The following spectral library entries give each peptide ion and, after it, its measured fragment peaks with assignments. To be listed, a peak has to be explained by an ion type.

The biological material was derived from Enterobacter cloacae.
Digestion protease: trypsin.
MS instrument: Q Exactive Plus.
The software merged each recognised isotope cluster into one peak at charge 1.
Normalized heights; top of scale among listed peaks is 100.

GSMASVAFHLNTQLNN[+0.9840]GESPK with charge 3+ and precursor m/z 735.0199
171.113[25%] int VA
244.166[46%] y2
258.091[74%] b3-18
276.102[36%] b3
331.199[37%] y3
347.140[13%] b4
356.172[24%] int AFH
517.263[57%] y5
632.291[59%] y6
729.314[12%] y7-17
746.331[65%] y7
859.418[53%] y8
955.483[16%] y18-18^2+
987.484[12%] y9
1088.523[24%] y10
1185.549[14%] y11-17
1202.569[71%] y11
1315.649[57%] y12
1452.717[81%] y13
1599.787[30%] y14
1670.816[55%] y15
1769.887[22%] y16
1838.900[27%] y17-18
1856.917[100%] y17
1910.945[37%] y18-17
1927.956[87%] y18
Confidence: 0.99